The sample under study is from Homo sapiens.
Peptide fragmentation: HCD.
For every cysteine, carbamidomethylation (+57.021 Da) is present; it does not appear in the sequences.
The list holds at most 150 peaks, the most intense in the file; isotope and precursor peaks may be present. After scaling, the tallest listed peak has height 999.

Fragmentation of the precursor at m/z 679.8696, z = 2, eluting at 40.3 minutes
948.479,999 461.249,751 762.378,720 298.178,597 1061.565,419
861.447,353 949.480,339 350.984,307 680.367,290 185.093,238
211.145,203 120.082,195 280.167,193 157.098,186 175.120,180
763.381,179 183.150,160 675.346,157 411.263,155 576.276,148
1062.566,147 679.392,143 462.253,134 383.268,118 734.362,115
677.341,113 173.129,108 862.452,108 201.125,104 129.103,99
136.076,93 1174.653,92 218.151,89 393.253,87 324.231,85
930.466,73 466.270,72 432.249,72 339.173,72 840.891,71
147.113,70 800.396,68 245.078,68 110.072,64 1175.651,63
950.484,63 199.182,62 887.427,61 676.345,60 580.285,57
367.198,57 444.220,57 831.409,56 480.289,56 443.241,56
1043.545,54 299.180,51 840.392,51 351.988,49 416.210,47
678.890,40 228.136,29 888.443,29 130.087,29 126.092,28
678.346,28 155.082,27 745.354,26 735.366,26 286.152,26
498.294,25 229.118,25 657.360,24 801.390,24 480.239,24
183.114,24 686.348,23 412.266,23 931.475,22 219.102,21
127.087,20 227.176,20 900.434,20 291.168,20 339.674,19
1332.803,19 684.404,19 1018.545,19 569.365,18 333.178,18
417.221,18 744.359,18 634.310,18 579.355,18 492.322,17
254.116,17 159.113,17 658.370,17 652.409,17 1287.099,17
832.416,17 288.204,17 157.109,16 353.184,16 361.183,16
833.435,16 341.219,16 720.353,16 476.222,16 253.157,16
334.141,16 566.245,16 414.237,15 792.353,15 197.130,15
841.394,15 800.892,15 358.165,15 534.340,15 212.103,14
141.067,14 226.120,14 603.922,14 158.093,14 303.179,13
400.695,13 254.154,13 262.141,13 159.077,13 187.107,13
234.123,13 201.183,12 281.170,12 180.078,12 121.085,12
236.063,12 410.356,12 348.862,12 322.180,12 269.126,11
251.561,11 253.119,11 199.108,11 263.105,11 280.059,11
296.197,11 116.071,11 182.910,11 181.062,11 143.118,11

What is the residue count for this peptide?
A total of 13 residues.

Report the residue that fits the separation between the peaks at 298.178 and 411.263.
Here the gap is 113.085, a match for leucine or isoleucine (L/I) with its residue mass of 113.084.

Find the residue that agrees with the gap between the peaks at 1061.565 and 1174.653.
The gap is 113.088, which matches leucine or isoleucine (L/I), residue mass 113.084.

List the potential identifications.
SPLLSVSVDGTQR
Reliability: 0.99

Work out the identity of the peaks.
141.07 int(GT-H2O), 157.10 a2, 157.11 y1-H2O, 158.09 y1-NH3, 159.08 int(GT), 159.11 int(SV-CO), 173.13 int(LS-CO), 175.12 y1, 183.11 int(LS-H2O), 183.15 int(PL-CO), 185.09 b2, 187.11 int(SV), 199.18 int(LL-CO), 201.13 int(LS), 211.15 int(PL), 227.18 int(LL), 280.17 b3-H2O, 281.17 b3-H2O M+1, 286.15 y2-NH3, 298.18 b3, 299.18 b3 M+1, 303.18 y2, 324.23 int(PLL), 383.27 a4, 393.25 b4-H2O, 411.26 b4, 412.27 b4 M+1, 443.24 y4-H2O, 444.22 y4-NH3, 461.25 y4, 462.25 y4 M+1, 480.29 b5-H2O, 498.29 b5, 576.28 y5, 579.36 b6-H2O, 675.35 y6, 676.35 y6 M+1, 745.35 y7-NH3, 762.38 y7, 763.38 y7 M+1, 861.45 y8, 862.45 y8 M+1, 930.47 y9-H2O, 931.48 y9-H2O M+1, 948.48 y9, 949.48 y9 M+1, 950.48 y9 M+2, 1043.55 y10-H2O, 1061.57 y10, 1062.57 y10 M+1, 1174.65 y11, 1175.65 y11 M+1